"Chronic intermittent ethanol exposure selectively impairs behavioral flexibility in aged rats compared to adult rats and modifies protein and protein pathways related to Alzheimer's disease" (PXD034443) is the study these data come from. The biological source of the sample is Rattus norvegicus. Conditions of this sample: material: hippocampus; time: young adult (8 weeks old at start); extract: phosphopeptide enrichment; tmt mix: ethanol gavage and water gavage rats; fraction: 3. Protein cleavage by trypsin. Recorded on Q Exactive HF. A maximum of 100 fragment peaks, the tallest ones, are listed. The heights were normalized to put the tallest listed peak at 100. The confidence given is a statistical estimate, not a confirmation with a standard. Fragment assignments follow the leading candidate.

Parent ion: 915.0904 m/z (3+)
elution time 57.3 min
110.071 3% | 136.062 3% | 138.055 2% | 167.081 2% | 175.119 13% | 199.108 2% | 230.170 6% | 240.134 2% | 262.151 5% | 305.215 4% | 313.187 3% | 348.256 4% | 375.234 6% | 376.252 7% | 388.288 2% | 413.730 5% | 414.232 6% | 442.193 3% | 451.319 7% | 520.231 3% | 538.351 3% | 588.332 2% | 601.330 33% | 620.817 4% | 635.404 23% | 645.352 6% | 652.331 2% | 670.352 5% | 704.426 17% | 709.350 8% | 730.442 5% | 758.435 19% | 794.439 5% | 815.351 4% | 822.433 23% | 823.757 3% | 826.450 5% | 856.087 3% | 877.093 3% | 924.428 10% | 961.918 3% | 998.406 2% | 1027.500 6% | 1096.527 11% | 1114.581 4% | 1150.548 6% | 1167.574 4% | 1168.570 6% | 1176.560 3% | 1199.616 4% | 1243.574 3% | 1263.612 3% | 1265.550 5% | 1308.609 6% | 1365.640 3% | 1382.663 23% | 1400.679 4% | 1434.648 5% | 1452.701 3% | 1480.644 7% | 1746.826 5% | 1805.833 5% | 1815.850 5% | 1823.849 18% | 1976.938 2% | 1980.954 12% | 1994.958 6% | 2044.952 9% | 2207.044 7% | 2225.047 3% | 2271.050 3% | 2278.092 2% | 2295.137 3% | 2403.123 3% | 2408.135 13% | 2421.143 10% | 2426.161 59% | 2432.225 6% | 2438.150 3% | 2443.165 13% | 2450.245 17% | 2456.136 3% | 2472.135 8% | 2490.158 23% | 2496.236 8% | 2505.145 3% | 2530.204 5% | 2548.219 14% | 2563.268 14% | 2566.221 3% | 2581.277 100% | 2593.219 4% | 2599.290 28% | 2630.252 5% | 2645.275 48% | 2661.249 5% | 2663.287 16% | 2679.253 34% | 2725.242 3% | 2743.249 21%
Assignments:
y5 601.330
b5 822.433
y12-98 1382.663
parent 2743.249
b5-64 758.435
y16-98 1823.849
y1 175.119
y7 924.428
b16-98 2044.952
b4 709.350
b1 376.252
y12 1480.644
b4-64 645.352
y3 375.234
y10 1265.550
y7-98 826.450
y7-98^2 413.730
y2 262.151
y6-98 670.352
a5 794.439
a1 348.256
y10-98 1167.574
whole tag 305.215
b9-64 1199.616
b18-98 2271.050
b9 1263.612
b20-64 2505.145
int. PTQD 442.193
y8^2 520.231
b3-64 588.332
b3 652.331
Candidates, best first: {"(+304.21)-AM(+15.99)EGIPTQDSQPEDRS(+79.97)PELSR": "99%"}
Modified residues: a TMTpro tag on the N-terminus, oxidation on M2 and phosphorylation on S16 | Elemental formula: C103[13C]7H181N30[15N]2O45PS | Precursor error: +0.0 ppm | Bonds covered: 12 of 20 | Source protein: TRAF-type zinc finger domain-containing protein 1 (Trafd1, Q99MM4) | Protein's organism: Rattus norvegicus | Precursor neutral mass: 2742.249 Da | Order not shown by the fragments: M2-E3, P6-D9, S10-Q11, P12-E13, R15-S16, P17-E18